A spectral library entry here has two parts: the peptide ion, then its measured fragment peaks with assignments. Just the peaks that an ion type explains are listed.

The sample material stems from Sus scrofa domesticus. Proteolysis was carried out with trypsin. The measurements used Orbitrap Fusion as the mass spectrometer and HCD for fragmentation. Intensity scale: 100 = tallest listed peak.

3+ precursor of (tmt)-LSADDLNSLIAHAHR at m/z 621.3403
[110.071,49] <H immonium>
[175.119,30] <y1>
[230.170,100] <intact tag>
[260.640,8] <y4^2+>
[343.253,12] <b1>
[383.214,10] <y3>
[430.286,15] <b2>
[473.328,8] <a3>
[520.273,12] <y4>
[591.309,28] <y5>
[616.351,17] <b4>
[704.393,26] <y6>
[731.375,74] <b5>
[817.473,8] <y7>
[844.457,20] <b6>
[1027.521,9] <b8-H2O>
Certainty: firm, 99%

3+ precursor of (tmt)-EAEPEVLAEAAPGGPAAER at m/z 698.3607
[102.055,9] <E immonium>
[175.119,40] <y1>
[201.087,18] <int. AE>
[230.170,81] <intact tag>
[359.213,10] <b1>
[377.696,9] <y8^2+>
[451.230,10] <int. PGGPAA>
[559.292,40] <b3>
[657.331,20] <y7>
[754.383,100] <y8>
[785.387,81] <b5>
[825.420,18] <y9>
[856.459,8] <a6>
[884.455,79] <b6>
[896.457,14] <y10>
[997.538,16] <b7>
[1025.496,10] <y11>
Certainty: firm, 99%